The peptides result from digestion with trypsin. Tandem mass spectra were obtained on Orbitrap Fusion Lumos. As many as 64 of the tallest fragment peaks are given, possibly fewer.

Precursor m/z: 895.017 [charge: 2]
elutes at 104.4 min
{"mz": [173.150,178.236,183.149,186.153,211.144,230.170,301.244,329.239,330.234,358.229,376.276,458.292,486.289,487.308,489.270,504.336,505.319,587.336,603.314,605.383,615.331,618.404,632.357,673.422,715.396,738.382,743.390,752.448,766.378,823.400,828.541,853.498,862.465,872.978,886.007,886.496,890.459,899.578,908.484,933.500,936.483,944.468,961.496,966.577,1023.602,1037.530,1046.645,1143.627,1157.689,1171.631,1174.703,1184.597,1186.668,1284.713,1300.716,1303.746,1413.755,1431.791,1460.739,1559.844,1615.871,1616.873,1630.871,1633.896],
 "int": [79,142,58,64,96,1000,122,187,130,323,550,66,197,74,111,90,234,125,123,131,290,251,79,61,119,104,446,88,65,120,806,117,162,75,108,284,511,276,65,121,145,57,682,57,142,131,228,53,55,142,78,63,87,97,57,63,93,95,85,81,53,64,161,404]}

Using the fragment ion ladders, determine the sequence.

The 2+ precursor at m/z 895.017 corresponds to a neutral mass of 1788.019 Da.

y ions: C-terminus first, starting mass water plus a proton (19.018):
y1 376.276: +357.258 = K(+229.16)
y2 505.319: +129.043 = E
y3 618.404: +113.085 = L/I
y5 828.541: +210.137 = a gap that may be L/I + P (this step gives no order)
y6 899.578: +71.037 = A
y7 1046.645: +147.067 = F
y8 1174.703: +128.058 = Q
y9 1303.746: +129.043 = E
Subtracting the last y ion from MH+: 485.28 = possibly Q + Q, after taking off the terminal +229.16

Stepping through the b ions from the N-terminus, beginning from a proton (1.007):
b1 358.229: +357.222 = Q with the terminal +229.16
b2 486.289: +128.060 = Q
b3 615.331: +129.042 = E
b4 743.390: +128.059 = Q
b5 890.459: +147.069 = F
b6 961.496: +71.037 = A
b8 1171.631: +210.135 = a gap that may be L/I + P (this step gives no order)
b9 1284.713: +113.082 = L/I
b10 1413.755: +129.042 = E
From the last b ion to the whole peptide (MH+ - H2O): 357.26 = K(+229.16)

Combined: (+229.16)-QQEQFA(210.135 Da)LEK(+229.16). These steps give only the mass of each gap. L = Leu or Ile.

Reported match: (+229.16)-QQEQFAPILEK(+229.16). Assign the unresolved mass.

The gap of 210.135 is PI, calculated 210.137.
Calculated mass 1788.019 Da; observed 1788.019 Da.

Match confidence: very strong, 99%
Peak labels: 230.170 is intact tag; 828.541 is y(5); 961.496 is b(6); 376.276 is y(1); 890.459 is b(5); 743.390 is b(4); 358.229 is b(1); 615.331 is b(3); 886.496 is precursor-NH3++; 899.578 is y(6); 618.404 is y(3); 505.319 is y(2); 1046.645 is y(7); 486.289 is b(2); 862.465 is a(5); 1171.631 is b(8); 330.234 is a(1); 587.336 is a(3); 933.500 is a(6); 715.396 is a(4); 886.007 is precursor-H2O++; 1284.713 is b(9); 211.144 is int(PI); 1413.755 is b(10); 1174.703 is y(8); 487.308 is y(2)-H2O; 458.292 is a(2); 1303.746 is y(9); 183.149 is int(PI-CO); 944.468 is b(6)-NH3
Likely also present: (+229.16)-VC(+57.02)NYGLTFTQK(+229.16), 2+, precursor 894.99. Ions: 489.270 is b(2); 504.336 is y(2); 603.314 is b(3); 605.383 is y(3); 752.448 is y(4); 766.378 is b(4); 823.400 is b(5); 853.498 is y(5); 936.483 is b(6); 966.577 is y(6); 1023.602 is y(7); 1037.530 is b(7); 1184.597 is b(8); 1186.668 is y(8); 1300.716 is y(9); 1460.739 is y(10)